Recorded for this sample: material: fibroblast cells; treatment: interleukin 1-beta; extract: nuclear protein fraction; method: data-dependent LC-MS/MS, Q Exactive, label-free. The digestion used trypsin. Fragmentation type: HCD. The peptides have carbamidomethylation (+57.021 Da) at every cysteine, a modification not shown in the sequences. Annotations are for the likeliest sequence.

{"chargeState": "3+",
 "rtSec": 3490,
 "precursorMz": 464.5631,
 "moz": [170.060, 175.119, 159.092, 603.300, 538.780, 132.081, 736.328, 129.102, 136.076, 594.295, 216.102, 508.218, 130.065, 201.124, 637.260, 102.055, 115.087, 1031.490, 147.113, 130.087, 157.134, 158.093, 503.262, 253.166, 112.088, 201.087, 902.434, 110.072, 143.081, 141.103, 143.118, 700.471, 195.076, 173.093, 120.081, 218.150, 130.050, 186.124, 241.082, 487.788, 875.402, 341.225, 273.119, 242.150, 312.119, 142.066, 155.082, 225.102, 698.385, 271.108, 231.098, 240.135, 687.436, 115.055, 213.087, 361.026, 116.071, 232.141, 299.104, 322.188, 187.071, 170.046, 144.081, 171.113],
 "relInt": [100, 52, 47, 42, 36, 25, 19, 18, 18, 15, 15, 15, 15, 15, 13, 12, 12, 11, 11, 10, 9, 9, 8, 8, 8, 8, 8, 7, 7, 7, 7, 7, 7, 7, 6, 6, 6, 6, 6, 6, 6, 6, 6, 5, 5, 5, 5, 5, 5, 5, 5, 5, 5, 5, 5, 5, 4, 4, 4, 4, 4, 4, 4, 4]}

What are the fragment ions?
y1 175.12, immonium W 159.09, y10(2+) 603.30, y9(2+) 538.78, y6 736.33, y10-18(2+) 594.30, y4 508.22, y5 637.26, immonium E 102.06, y1-17 158.09, y8(2+) 503.26, immonium R-17 112.09, y7-17 875.40, y2-17 273.12

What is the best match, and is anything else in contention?
WEALRVESMDR
Certainty: confident
Alternatives: none found